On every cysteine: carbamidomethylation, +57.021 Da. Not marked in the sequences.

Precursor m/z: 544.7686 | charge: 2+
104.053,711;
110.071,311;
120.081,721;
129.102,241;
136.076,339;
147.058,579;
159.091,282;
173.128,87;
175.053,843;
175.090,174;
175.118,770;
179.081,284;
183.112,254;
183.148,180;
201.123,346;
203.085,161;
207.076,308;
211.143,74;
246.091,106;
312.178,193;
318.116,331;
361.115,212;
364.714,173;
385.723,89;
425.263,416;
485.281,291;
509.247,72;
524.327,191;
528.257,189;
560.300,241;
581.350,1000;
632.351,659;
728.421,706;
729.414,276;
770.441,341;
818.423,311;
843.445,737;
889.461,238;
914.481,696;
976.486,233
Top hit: [+43.0058]-MADFGVLHR
Posterior probability: 90%
Modified residues: carbamylation on the N-terminus
Elemental formula: C47H73N15O13S
Matched intensity: 58%
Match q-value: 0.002
Observed mass: 1087.523 Da
Ion assignments: 104.053: Imm-M; 110.071: Imm-H; 120.081: Imm-F; 147.058: a1; 175.053: b1; 175.118: y1; 246.091: b2; 312.178: y2; 361.115: b3; 364.714: y6^2+; 425.263: y3; 524.327: y4; 581.350: y5; 728.421: y6; 843.445: y7; 914.481: y8

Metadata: The proteins were cleaved with trypsin. Acquired on Q Exactive.